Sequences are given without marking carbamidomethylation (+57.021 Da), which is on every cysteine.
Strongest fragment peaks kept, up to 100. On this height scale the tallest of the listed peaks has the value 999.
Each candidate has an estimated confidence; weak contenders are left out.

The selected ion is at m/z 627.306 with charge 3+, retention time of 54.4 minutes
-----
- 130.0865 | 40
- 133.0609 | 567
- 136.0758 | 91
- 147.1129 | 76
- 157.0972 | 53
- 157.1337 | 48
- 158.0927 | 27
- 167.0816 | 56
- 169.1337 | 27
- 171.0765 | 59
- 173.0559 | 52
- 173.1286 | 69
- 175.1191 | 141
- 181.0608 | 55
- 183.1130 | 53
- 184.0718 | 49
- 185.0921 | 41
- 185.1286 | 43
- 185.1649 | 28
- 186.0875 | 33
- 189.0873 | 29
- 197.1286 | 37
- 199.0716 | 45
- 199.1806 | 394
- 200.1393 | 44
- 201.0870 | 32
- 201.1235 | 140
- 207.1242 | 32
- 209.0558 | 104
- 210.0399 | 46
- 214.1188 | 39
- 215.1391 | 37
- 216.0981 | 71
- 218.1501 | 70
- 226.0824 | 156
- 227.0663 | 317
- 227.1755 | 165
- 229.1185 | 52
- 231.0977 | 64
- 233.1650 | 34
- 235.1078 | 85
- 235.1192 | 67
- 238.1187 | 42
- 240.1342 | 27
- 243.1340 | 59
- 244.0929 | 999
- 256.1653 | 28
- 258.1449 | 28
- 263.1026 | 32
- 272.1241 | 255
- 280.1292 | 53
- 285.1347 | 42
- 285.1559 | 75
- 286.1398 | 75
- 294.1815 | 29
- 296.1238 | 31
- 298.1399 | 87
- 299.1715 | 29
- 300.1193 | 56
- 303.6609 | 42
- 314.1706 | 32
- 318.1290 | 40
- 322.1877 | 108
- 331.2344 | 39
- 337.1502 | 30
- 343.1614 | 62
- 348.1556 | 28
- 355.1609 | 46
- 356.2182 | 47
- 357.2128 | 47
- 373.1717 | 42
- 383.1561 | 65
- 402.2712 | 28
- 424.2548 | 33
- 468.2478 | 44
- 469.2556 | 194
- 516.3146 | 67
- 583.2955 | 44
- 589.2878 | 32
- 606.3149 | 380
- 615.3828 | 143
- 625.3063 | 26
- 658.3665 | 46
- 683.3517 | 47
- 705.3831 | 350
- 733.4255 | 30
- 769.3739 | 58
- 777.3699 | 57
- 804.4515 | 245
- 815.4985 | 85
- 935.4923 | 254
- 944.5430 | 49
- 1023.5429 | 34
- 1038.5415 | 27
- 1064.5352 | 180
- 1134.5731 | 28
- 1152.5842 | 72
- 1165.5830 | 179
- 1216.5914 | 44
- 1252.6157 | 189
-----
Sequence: DQVGDLSTEMVVHFFR
Estimated confidence: 99%
Runners-up: -
Matched intensity: 58%
From protein: Histidine biosynthesis bifunctional protein HisB (hisB, B6EJ90)
Residues: 290-305
Protein's organism: Aliivibrio salmonicida
Order not shown by the fragments: D1-Q2, G4-D5
Peak annotations: 157.0972 = internal VG, 158.0927 = y1-NH3, 171.0765 = internal ST-H2O, 173.0559 = internal GD, 173.1286 = internal LS-CO, 175.1191 = y1, 183.1130 = internal LS-H2O, 189.0873 = internal ST, 201.1235 = internal LS, 216.0981 = a2, 226.0824 = b2-H2O, 227.0663 = b2-NH3, 229.1185 = internal DL, 231.0977 = internal TE, 244.0929 = b2, 272.1241 = internal VGD, 285.1347 = internal HF, 285.1559 = internal QVG, 286.1398 = internal GDL, 300.1193 = internal STE-H2O, 303.6609 = y4²⁺, 318.1290 = internal STE, 322.1877 = y2, 343.1614 = b3, 373.1717 = internal GDLS, 383.1561 = b4-NH3, 468.2478 = y7²⁺, 469.2556 = y3, 583.2955 = y9²⁺, 589.2878 = y4-NH3, 606.3149 = y4, 683.3517 = y11²⁺, 705.3831 = y5, 769.3739 = y13²⁺, 804.4515 = y6, 935.4923 = y7, 1064.5352 = y8, 1165.5830 = y9, 1252.6157 = y10
Probably mixed in: IIEAFFPHPVLNPSESLVNAIAK (4+), giving 147.1129 = y1, 218.1501 = y2, 227.1755 = b2, 331.2344 = y3, 356.2182 = b3, 402.2712 = y4, 516.3146 = y5, 615.3828 = y6, 815.4985 = y8, 944.5430 = y9

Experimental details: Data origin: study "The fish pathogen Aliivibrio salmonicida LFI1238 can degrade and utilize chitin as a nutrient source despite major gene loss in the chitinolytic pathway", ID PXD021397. Taxon: Aliivibrio salmonicida LFI1238. The sample: strain: LFI1238; medium: minimal medium with 1% beta-chitin as sole carbon source; time: mid-exponential phase. Enzyme: trypsin. The instrument was Q Exactive, and the fragmentation method was HCD.